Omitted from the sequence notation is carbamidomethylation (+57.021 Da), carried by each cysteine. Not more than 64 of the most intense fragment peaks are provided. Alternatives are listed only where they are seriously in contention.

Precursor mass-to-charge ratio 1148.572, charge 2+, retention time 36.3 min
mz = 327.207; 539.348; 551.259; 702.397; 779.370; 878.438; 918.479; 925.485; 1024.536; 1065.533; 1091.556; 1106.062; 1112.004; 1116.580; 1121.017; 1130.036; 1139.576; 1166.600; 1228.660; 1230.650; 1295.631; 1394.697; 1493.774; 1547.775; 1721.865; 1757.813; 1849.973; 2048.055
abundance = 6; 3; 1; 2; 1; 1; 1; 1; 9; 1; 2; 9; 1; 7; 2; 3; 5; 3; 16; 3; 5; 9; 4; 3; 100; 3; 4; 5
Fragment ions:
| m/z | ion |
|---|---|
| 702.40 | y6 |
| 918.48 | y8 +SE |
| 1065.53 | y9 +F |
| 1166.60 | y10 +T |
| 1295.63 | y11 +E |
| 1394.70 | y12 +V |
| 1493.77 | y13 +V |
| 1721.87 | y15 +PM |
| 1849.97 | y16 +K |
| 925.49 | y16++ |
| 2048.06 | y18 +PT |
| 1024.54 | y18++ |
| 1757.81 | b15 |
| 1116.58 | precursor-CH4SO++ |
| 1139.58 | precursor-H2O++ |
Best hit: M[Oxidation]TPTKPMVVETFSEYPPLGR (99%)
Chemical formula: C103H162N24O31S2

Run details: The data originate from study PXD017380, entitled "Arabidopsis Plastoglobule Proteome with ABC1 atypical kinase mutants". The biological source of the sample is Arabidopsis thaliana. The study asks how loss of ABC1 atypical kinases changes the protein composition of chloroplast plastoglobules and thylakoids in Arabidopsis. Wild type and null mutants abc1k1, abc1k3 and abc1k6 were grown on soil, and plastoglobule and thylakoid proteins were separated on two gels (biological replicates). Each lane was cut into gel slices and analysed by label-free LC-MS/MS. Sample details: strain: Col-0; time: 2.5 weeks growth; medium: soil, 16 hour photoperiod. The peptides come from proteins digested with trypsin. Mass spectrometer used: Q Exactive.